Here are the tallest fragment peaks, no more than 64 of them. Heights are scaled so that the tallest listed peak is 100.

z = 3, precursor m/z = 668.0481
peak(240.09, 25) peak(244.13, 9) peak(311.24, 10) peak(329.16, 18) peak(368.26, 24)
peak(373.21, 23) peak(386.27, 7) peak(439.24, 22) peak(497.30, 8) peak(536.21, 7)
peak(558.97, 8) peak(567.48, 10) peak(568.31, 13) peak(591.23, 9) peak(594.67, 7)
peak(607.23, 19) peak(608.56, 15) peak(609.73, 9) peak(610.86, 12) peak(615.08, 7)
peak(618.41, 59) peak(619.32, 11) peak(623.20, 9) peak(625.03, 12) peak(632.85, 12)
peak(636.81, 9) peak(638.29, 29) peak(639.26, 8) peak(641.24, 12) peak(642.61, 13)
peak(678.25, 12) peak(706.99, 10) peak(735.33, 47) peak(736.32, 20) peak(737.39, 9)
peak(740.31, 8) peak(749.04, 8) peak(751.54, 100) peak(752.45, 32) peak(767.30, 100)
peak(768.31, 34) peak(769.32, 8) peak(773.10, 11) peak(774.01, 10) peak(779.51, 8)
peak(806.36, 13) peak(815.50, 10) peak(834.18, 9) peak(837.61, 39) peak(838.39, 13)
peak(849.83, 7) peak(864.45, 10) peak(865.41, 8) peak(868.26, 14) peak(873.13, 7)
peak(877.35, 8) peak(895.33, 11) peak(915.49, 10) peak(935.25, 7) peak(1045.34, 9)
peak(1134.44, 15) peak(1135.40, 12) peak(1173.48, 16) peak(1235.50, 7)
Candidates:
#1 TAAEKPAAKPAAKPAAAKPAAA: 90%
Modifications: none; Chemical formula: C89H152N26O26; Theoretical neutral mass: 2001.1371 Da; Precursor mass error: -7.3 ppm; Share of listed intensity explained: 45%; Cleavages seen: 10 of 21; Protein match: Polyhydroxyalkanoate granule-associated protein GA2 (PP_5007, Q88D21); Residues: 187-208; Taxon: Pseudomonas putida; Termini: one end was not made by the enzyme; Stretches of unproven order: T1-A2, P6-A8, P10-A12, P14-K18
Fragment annotation:
peak(240.09, 25)[n/a] peak(244.13, 9)[b3] peak(311.24, 10)[n/a] peak(329.16, 18)[y4] peak(368.26, 24)[n/a]
peak(373.21, 23)[n/a] peak(386.27, 7)[n/a] peak(439.24, 22)[n/a] peak(497.30, 8)[n/a] peak(536.21, 7)[n/a]
peak(558.97, 8)[n/a] peak(567.48, 10)[n/a] peak(568.31, 13)[n/a] peak(591.23, 9)[b19+++] peak(594.67, 7)[n/a]
peak(607.23, 19)[n/a] peak(608.56, 15)[n/a] peak(609.73, 9)[n/a] peak(610.86, 12)[y20+++] peak(615.08, 7)[n/a]
peak(618.41, 59)[b13++] peak(619.32, 11)[n/a] peak(623.20, 9)[n/a] peak(625.03, 12)[n/a] peak(632.85, 12)[n/a]
peak(636.81, 9)[n/a] peak(638.29, 29)[n/a] peak(639.26, 8)[n/a] peak(641.24, 12)[a7] peak(642.61, 13)[n/a]
peak(678.25, 12)[n/a] peak(706.99, 10)[n/a] peak(735.33, 47)[n/a] peak(736.32, 20)[n/a] peak(737.39, 9)[n/a]
peak(740.31, 8)[b8] peak(749.04, 8)[n/a] peak(751.54, 100)[y17++] peak(752.45, 32)[n/a] peak(767.30, 100)[y9]
peak(768.31, 34)[y9 iso1] peak(769.32, 8)[n/a] peak(773.10, 11)[n/a] peak(774.01, 10)[n/a] peak(779.51, 8)[n/a]
peak(806.36, 13)[n/a] peak(815.50, 10)[y18++] peak(834.18, 9)[n/a] peak(837.61, 39)[b18++] peak(838.39, 13)[n/a]
peak(849.83, 7)[n/a] peak(864.45, 10)[n/a] peak(865.41, 8)[n/a] peak(868.26, 14)[b9] peak(873.13, 7)[n/a]
peak(877.35, 8)[n/a] peak(895.33, 11)[y10] peak(915.49, 10)[y20++] peak(935.25, 7)[n/a] peak(1045.34, 9)[n/a]
peak(1134.44, 15)[y13] peak(1135.40, 12)[y13 iso1] peak(1173.48, 16)[n/a] peak(1235.50, 7)[b13]

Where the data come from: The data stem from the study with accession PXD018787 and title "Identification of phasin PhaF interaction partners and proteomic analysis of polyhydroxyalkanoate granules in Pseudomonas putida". Source species: Pseudomonas putida KT2440. Recorded for this sample: strain: KT2440; material: soluble cell lysate, Ni-Sepharose eluate; treatment: His6-PhaF bait pull-down; medium: M63 nitrogen-limited minimal medium with 15 mM sodium octanoate; time: 24 hours; extract: Ni-Sepharose affinity elution. Proteins were digested with trypsin. These are CID spectra acquired on LTQ Orbitrap Velos. MS2 resolution: low (0.5 m/z tolerance).